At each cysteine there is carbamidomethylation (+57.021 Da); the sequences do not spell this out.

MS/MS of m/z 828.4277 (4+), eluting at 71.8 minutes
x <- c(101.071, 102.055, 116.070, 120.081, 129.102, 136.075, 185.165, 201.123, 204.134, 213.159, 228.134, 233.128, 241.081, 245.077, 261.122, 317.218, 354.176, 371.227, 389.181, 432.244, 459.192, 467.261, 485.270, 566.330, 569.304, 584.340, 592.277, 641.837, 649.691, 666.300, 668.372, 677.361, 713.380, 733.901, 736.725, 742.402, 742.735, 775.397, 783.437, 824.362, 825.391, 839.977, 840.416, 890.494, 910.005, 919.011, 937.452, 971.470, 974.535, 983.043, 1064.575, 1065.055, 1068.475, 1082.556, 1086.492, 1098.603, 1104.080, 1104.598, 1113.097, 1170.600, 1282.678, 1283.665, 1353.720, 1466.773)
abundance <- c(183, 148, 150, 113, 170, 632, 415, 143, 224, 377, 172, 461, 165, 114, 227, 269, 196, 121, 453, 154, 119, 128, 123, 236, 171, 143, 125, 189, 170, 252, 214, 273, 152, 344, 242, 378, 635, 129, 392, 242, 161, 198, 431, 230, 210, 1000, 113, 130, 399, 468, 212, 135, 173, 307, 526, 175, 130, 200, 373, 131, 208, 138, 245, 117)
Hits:
1) VLNGTVEEEDPYQGTIVLATVKGDVHDIGKN, confident
PTMs: none
Formula: C144H232N38O51
Calculated mass: 3309.6729 Da
Error: +2.7 ppm
Source protein: Methionine synthase (MTR, Q99707)
Position in protein: 760-790
Species: Homo sapiens
Peak assignments:
mz,ion
919.011,y18^2
742.735,y21^3+i
136.075,Imm-Y
1086.492,b10
983.043,y19^2
233.128,PY-CO internal
389.181,PYQ internal
185.165,a2
974.535,y19-NH3^2
783.437,y15^2
742.402,y21^3
213.159,b2
1113.097,y21^2
733.901,y14^2
1082.556,y10
677.361,y13^2
1353.720,y13
566.330,b6-H2O
890.494,y17^2
261.122,PY internal
1064.575,y20^2
910.005,y18-H2O^2
1282.678,y12
1104.598,y21-NH3^2
839.977,y16^2
641.837,y12^2
101.071,Imm-Q
1068.475,b10-H2O
228.134,LN internal
825.391,b8-NH3
713.380,b7
102.055,Imm-E
201.123,TV internal
584.340,b6
1170.600,y22^2
971.470,b9
1104.080,y21-H2O^2
467.261,b5-H2O
485.270,b5
371.227,GTIV internal
1466.773,y14
245.077,ED internal
937.452,y9-NH3

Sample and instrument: Derived from Homo sapiens. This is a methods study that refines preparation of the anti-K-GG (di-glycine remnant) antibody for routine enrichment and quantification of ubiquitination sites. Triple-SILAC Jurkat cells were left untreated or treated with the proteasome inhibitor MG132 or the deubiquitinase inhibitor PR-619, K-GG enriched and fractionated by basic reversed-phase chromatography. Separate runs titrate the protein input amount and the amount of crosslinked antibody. Fragmentation | HCD.